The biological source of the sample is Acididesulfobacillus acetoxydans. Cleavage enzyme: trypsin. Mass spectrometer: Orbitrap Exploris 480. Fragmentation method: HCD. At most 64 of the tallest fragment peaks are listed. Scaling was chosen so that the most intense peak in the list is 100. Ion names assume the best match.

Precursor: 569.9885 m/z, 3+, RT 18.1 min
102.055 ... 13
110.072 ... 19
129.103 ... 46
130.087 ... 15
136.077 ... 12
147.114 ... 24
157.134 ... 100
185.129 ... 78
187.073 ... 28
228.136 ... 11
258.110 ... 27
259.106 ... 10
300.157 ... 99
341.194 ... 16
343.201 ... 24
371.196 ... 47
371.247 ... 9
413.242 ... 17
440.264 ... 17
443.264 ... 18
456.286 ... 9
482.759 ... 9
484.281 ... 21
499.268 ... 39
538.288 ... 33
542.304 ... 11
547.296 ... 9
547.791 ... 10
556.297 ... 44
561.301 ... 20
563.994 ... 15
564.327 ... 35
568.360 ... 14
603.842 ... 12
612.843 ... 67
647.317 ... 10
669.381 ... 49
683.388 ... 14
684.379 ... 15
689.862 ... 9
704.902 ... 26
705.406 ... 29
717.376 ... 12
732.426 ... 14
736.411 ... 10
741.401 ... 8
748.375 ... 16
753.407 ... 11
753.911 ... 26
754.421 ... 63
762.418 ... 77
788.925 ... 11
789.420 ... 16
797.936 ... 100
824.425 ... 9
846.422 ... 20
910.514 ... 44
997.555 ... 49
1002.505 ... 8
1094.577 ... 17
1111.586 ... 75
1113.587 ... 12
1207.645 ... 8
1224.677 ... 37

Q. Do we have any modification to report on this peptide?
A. Negative.

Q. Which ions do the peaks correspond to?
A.
147.114,y1 +K
341.194,y3 +GH
440.264,y4 +V
568.360,y5 +K
683.388,y6 +D
754.421,y7 +A
910.514,y9 +GV
997.555,y10 +S
1111.586,y11 +N
556.297,y11(2+)
1224.677,y12 +L
612.843,y12(2+)
669.381,y13(2+) +L
704.902,y14(2+) +A
762.418,y15(2+) +D
797.936,y16(2+) +A
185.129,b2 +IA
300.157,b3 +D
371.196,b4 +A
484.281,b5 +L
684.379,b14(2+)
129.103,y1-H2O
130.087,y1-NH3
736.411,y7-H2O
1094.577,y11-NH3
547.296,y11-H2O(2+)
547.791,y11-NH3(2+)
1207.645,y12-NH3
603.842,y12-H2O(2+)
753.407,y15-H2O(2+)
753.911,y15-NH3(2+)
788.925,y16-H2O(2+)
789.420,y16-NH3(2+)
157.134,a2
343.201,a4
456.286,a5
563.994,parent-H2O(3+)
187.073,int AD
228.136,int LN
258.110,int ADA
259.106,int NSG
413.242,int DALL
110.072,immonium H
705.406,y14(2+) 13C

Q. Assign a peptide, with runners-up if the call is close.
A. IADALLNSGVADKVGHK
Confidence in the match: 0.99
Looks chimeric with: IRFNGEELTGM(+15.99)PAQK [z=3] - y4 443.264, y6 647.317, b6 717.376, y7 748.375